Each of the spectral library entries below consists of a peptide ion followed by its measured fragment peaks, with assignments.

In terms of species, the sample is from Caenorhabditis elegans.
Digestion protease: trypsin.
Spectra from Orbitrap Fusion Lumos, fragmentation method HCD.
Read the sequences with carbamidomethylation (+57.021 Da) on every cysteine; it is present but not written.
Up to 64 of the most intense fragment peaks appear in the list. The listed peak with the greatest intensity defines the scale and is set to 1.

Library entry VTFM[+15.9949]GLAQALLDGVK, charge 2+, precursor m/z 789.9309
114.917,0.081
120.081,0.278 immonium F
136.076,0.227
140.276,0.095
147.113,0.199 y1
150.074,0.086
166.959,0.087
168.384,0.089
175.119,0.111
178.242,0.331
201.125,0.128 b2
214.087,0.139
225.198,0.101
303.208,0.149 y3
330.182,0.220 b3-H2O
338.062,0.110
389.192,0.126
418.234,0.158 y4
425.349,0.123
528.292,0.170
531.313,0.131 y5
608.255,0.141
651.326,0.141
673.283,0.150
701.284,0.426
715.438,0.163 y7
843.491,0.191 y8
914.536,0.652 y9
1027.634,0.148 y10
1084.639,1.000 y11
1231.664,0.175 y12
How sure: 0.99

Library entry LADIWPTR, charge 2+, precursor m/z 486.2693
120.080,0.039
122.008,0.010
127.744,0.011
129.102,0.034
130.087,0.014
136.076,0.024
147.113,0.032
157.133,0.291 a2
159.076,0.020 internal AD-CO
159.092,0.051 immonium W
172.114,0.015
172.282,0.012
175.119,0.096 y1
178.252,0.026
183.150,0.021
185.128,0.239 b2
187.071,0.022 internal AD
187.143,0.017
199.108,0.016 internal PT
199.181,0.156
201.123,0.108 internal DI-CO
217.137,0.057
227.176,0.114
228.135,0.019
229.119,0.031 internal DI
260.198,0.036
271.641,0.021 y4-NH3++
276.167,0.027 y2
280.154,0.020 y4++
300.156,0.461 b3
306.695,0.017
356.194,0.136 y3-NH3
371.157,0.048
373.177,0.012
373.220,0.488 y3
385.246,0.089 a4
413.242,0.033 b4
415.198,0.031 internal DIW
426.748,0.019
441.212,0.019
477.765,0.023
484.242,0.027
541.289,0.016 y4-H2O
542.273,0.057 y4-NH3
559.301,0.748 y4
559.400,0.026
571.327,0.021
603.350,0.019
604.345,0.021
612.385,0.144
630.348,0.084
631.351,0.173
672.385,0.449 y5
688.399,0.024
727.410,0.048
743.426,0.032
744.435,0.095
770.394,0.029
787.241,0.026
787.412,1.000 y6
787.577,0.028
858.449,0.455 y7
868.425,0.024
How sure: 0.99

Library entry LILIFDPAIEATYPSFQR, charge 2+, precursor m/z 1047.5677
110.327,0.024
129.103,0.029
136.076,0.034 immonium Y
153.295,0.030
158.382,0.027
175.119,0.051 y1
178.249,0.129
199.181,0.256 a2
213.039,0.032
220.892,0.034
227.176,0.583 b2
227.199,0.062
243.135,0.049 internal IE
340.261,0.433 b3
341.863,0.039
374.247,0.047 internal LIF
396.869,0.049
405.668,0.040
431.201,0.041
453.343,0.044 b4
617.310,0.047 y5-NH3
634.331,0.232 y5
635.325,0.062
797.393,0.092 y6
898.454,0.112 y7
969.480,0.160 y8
999.465,0.089
1007.973,0.241
1098.527,0.295 y9
1099.516,0.127
1211.612,0.079 y10
1282.641,0.073 y11
1283.624,0.045
1379.699,1.000 y12
1431.892,0.043
1494.720,0.132 y13
1495.717,0.173 y13 13C
1641.792,0.285 y14
1755.891,0.052
1868.910,0.045
How sure: 0.99

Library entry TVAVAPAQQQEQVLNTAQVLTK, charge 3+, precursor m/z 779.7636
129.102,0.164 y1-H2O
159.092,0.170
173.129,0.735 a2
175.144,0.248
201.124,0.662 b2
216.099,0.153 internal NT
242.114,0.244
242.151,0.135 internal AVA
248.161,0.248 y2
254.149,0.137 b3-H2O
258.108,0.174 internal QE
272.161,0.933 b3
276.192,0.228
277.195,0.237
287.136,0.229 internal NTA
297.156,0.295 internal PAQ
325.188,0.138
343.199,0.231
361.246,0.225 y3
371.230,0.311 b4
391.238,0.173
424.258,0.234 b5-H2O
425.215,0.185 internal PAQQ
442.264,0.263 b5
447.259,0.260
460.314,0.260 y4
553.279,0.160
610.326,0.157
634.340,0.168
635.344,0.343
659.409,0.238 y6
682.319,0.286 internal PAQQQE
692.365,0.143
712.309,0.175
730.324,0.133
734.371,0.151
735.363,0.138
738.427,0.620
743.380,0.175
744.363,0.177
753.352,0.164
760.460,0.355 y7
761.387,1.000
762.368,0.730
810.375,0.293
825.393,0.186
857.478,0.134 y8-NH3
874.500,0.865 y8
881.418,0.182
896.504,0.200
909.447,0.329
940.000,0.214 y17-NH3++
948.513,0.354 y17++
987.583,0.908 y9
1026.490,0.242
1086.658,0.299 y10
1100.517,0.194
1101.502,0.236
1122.589,0.673
1152.577,0.699
1173.548,0.176
1214.677,0.268
1251.630,0.143 b12
1343.747,0.195 y12
How sure: 0.99

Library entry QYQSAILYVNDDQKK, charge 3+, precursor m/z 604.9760
129.103,0.088 y1-H2O
136.076,0.533 immonium Y
147.113,0.093 y1
187.145,0.052
198.088,0.051
227.176,0.047 internal IL
235.145,0.135
247.109,0.495
249.161,0.125 internal LY-CO
264.135,0.142 a2
272.162,0.169 internal SAI
274.120,0.062 b2-H2O
275.104,0.164 b2-NH3
275.208,0.058 y2
277.156,0.068 internal LY
292.131,0.131 b2
345.107,0.054 internal NDD
355.200,0.064
383.194,0.081
385.252,0.087
402.179,0.058 b3-H2O
403.165,0.229 b3-NH3
403.267,0.137 y3
423.723,0.099 y7++
472.185,0.119
473.170,0.057
489.214,0.048 b4-H2O
496.271,0.067
505.255,0.238 y8++
518.295,0.097 y4
542.237,0.100
543.225,0.109
560.250,0.287 b5-H2O
561.239,0.089 b5-NH3
561.796,0.264 y9++
578.255,0.071 b5
587.343,0.248
599.303,0.073 p-NH3+++
618.340,0.079 y10++
633.322,0.168 y5
653.854,0.069 y11++
673.333,0.526 b6-H2O
691.343,0.082 b6
697.376,0.154 y12++
714.387,0.058
730.342,0.132 y6-NH3
741.441,0.063
747.365,0.832 y6
747.508,0.068
752.400,0.080 y13-H2O++
752.892,0.131 y13-NH3++
761.403,0.072 y13++
786.420,0.344 b7-H2O
797.982,0.078
804.420,0.052 b7
829.412,0.067 y7-NH3
846.435,0.828 y7
900.464,0.095
949.482,0.153 b8-H2O
992.471,0.108 y8-NH3
1009.498,1.000 y8
1105.561,0.058 y9-NH3
1122.582,0.481 y9
1158.515,0.062
How sure: 0.99

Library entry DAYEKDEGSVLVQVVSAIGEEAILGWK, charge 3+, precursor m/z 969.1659
136.076,0.093 immonium Y
147.112,0.114 y1
159.092,0.150 immonium W
178.247,0.271
200.139,0.150 internal VQ-CO
213.161,0.102 internal VL
228.135,0.314 internal VQ
327.206,0.170 internal VQV
333.194,0.115 y2
341.217,0.121 internal LVQ
390.215,0.461 y3
396.226,0.102
500.239,0.133
503.301,0.589 y4
538.734,0.243 b10-H2O++
547.737,0.203 b10++
604.279,0.360 b11++
616.384,0.180 y5
653.812,0.227 b12++
654.315,0.258 b12++ 13C
687.422,0.221 y6
718.339,0.194
722.300,0.199 b6
729.371,0.101
730.376,0.113
753.379,0.115
767.377,0.118 b14++
767.878,0.211 b14++ 13C
816.461,0.160 y7
885.111,0.101
895.451,0.122
898.765,0.155
908.382,0.202
932.778,0.111
945.503,0.236 y8
946.519,0.150
958.479,0.108
977.365,0.139
989.443,0.096
995.398,0.257 b9
1002.528,1.000 y9
1075.508,0.096
1076.468,0.200 b10-H2O
1077.461,0.204 b10-H2O 13C
1094.465,0.826 b10
1115.607,0.500 y10
1116.613,0.531 y10 13C
1117.634,0.133
1125.553,0.103
1186.640,0.287 y11
1188.632,0.102
1189.530,0.228 b11-H2O
1207.551,0.586 b11
1222.662,0.127
1253.607,0.131
1273.682,0.504 y12
1274.682,0.593 y12 13C
1288.600,0.141 b12-H2O
1306.620,0.340 b12
1372.747,0.279 y13
1373.755,0.361 y13 13C
1434.663,0.122 b13
1435.696,0.122
1472.821,0.112
How sure: 0.99